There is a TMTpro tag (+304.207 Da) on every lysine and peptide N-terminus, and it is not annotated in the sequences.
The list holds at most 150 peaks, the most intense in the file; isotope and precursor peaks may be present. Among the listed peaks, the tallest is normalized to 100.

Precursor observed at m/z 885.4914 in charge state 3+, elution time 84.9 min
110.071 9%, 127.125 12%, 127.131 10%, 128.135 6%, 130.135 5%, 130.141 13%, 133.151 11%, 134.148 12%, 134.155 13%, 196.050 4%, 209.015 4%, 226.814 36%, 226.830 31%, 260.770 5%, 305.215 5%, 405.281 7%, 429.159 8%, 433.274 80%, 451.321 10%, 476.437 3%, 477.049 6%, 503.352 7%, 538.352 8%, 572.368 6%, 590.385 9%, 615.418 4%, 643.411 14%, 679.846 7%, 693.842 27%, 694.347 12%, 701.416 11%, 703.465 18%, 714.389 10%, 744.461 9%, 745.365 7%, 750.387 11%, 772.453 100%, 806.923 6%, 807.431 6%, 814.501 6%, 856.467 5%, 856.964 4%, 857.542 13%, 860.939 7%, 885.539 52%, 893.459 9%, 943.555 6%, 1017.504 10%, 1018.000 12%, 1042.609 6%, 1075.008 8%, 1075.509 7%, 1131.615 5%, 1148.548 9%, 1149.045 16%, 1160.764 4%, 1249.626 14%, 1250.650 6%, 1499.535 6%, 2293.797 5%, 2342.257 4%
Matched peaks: b(10)(2+) = 693.842, b(9) = 1249.626, reporter = 130.141, reporter = 134.155, reporter = 134.148, reporter = 127.125, b(10)(2+) isotope = 694.347, reporter = 133.151, b(11)(2+) = 750.387, y(3) = 701.416, y(1) = 451.321, reporter = 127.131, imm. H = 110.071, b(6) = 893.459, y(2) = 538.352, reporter = 128.135, y(5) = 943.555, y(6) = 1042.609, y(4) = 814.501, b(12)(2+) = 806.923, b(12)(2+) isotope = 807.431, tag ion = 305.215, b(13)(2+) = 856.467, reporter = 130.135, b(13)(2+) isotope = 856.964
Possible identities:
#1 SDLSADINEHLIVELYSK, probability 99%
PTMs: only the fixed ones; Elemental formula: C106[13C]14H194N24[15N]4O38; Mass error: +2.4 ppm; Explained intensity: 30%; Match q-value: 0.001; Neutral mass: 2653.452 Da

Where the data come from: Proteins were digested with trypsin. Acquired on Orbitrap Fusion Lumos.